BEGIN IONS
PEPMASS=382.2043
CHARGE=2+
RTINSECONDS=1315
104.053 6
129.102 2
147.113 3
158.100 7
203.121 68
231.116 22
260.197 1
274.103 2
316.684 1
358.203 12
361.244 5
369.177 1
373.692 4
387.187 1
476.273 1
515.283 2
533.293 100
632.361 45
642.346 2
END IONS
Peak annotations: 147.113 y1 +K, 260.197 y2 +L, 361.244 y3 +T, 476.273 y4 +D, 533.293 y5 +G, 632.361 y6 +V, 316.684 y6^2+, 231.116 b2 +MV, 129.102 y1-H2O, 515.283 y5-H2O, 203.121 a2, 373.692 prec-NH3^2+, 274.103 internal GDT, 387.187 internal GDTL, 104.053 M immonium
Match: MVGDTLK (confidence 0.99)
Mods: none; Chemical formula: C32H58N8O11S; Precursor error: -0.7 ppm; Explained intensity: 92%; Neutral mass: 762.394 Da

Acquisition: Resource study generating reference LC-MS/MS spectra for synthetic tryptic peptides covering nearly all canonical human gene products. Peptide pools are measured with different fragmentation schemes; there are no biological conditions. Sample conditions: run type: standard. Fragmentation type: HCD. Origin: chemical peptide synthesis.